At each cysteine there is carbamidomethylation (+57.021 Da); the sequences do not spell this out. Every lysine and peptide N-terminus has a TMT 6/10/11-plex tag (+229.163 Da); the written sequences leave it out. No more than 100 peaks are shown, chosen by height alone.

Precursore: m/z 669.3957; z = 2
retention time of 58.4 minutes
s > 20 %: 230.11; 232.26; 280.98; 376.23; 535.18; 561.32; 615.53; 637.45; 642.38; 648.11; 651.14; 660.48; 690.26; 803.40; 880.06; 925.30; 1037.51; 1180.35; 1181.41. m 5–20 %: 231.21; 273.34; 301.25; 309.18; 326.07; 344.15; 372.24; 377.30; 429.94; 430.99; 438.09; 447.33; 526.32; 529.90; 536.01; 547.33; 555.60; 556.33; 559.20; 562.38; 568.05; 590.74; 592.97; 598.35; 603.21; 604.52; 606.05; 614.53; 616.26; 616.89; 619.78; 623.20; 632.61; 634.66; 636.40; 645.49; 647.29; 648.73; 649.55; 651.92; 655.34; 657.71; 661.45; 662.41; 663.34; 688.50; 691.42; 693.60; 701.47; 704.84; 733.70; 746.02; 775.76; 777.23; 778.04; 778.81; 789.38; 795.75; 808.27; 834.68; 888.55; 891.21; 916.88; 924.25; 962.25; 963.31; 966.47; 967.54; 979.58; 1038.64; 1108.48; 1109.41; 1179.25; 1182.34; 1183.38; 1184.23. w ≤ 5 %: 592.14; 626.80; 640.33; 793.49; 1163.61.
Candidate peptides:
#1 AAYIENAK 0.99
Mods: only the fixed ones; Formula: C55[13C]8H102N12[15N]2O17; Calculated mass: 1336.7756 Da; Intensity explained: 28%; Bonds covered: 7 of 7; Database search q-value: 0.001; Precursor neutral mass: 1336.777 Da
Identified fragments: b1 at 301.25, a2 at 344.15, b2 at 372.24, y1 at 376.23, y1 M+1 at 377.30, y2 at 447.33, b3 at 535.18, b3 M+1 at 536.01, y3 at 561.32, y3 M+1 at 562.38, p-H2O++ at 660.48, y4 at 690.26, y4 M+1 at 691.42, b5 at 777.23, b5 M+1 at 778.04, y5 at 803.40, y6 at 966.47, y6 M+1 at 967.54, y7 at 1037.51, y7 M+1 at 1038.64

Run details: Species listed for the study: Homo sapiens and Mus musculus. Sample conditions: material: hippocampus; tmt channels: Ubqln2 knockout and wild type littermates mixed; method: TMT10-plex SPS-MS3, Orbitrap Fusion; fraction: 7. The proteins had been digested by trypsin. Ions fragmented via CID. Expect fragment mass errors of up to 0.5 m/z.